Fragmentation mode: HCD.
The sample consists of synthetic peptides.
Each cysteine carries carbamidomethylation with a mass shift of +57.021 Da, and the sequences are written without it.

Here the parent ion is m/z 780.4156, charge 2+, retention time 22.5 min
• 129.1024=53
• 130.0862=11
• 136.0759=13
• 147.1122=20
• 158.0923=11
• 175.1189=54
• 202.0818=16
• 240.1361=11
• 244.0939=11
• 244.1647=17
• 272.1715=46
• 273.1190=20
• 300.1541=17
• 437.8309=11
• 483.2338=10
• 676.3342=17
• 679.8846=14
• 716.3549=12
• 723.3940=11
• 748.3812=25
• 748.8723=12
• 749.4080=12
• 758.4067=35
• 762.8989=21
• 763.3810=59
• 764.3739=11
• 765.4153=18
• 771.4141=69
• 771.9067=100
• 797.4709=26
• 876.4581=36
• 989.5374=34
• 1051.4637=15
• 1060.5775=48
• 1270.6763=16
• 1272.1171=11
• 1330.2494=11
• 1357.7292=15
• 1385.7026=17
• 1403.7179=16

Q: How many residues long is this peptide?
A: It contains 17 residues.

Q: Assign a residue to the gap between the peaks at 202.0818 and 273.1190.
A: The interval measures 71.0372 and matches alanine (A), residue mass 71.0371.

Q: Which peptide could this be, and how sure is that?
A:
1) NSAARALISGSGTGAAR | near certain, 99%

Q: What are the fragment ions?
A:
y1+ +R 175.1189
y8+ 676.3342
y9+ +S 763.3810
y10+ +I 876.4581
y11+ +L 989.5374
y12+ +A 1060.5775
y15++ +AAR 679.8846
y16++ +S 723.3940
b2+ +NS 202.0818
b3+ +A 273.1190
b8+ 797.4709
b16+ 1385.7026
y1-NH3+ 158.0923
y14-NH3+ 1270.6763
b5-NH3+ 483.2338
precursor-H2O++ 771.4141
precursor-NH3++ 771.9067

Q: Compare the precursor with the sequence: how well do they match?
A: That is an error of -0.6 ppm, since the calculated m/z is 780.4161.

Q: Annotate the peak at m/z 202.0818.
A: m/z 202.0818 is b2+: the first 2 residues (NS), charge 1+.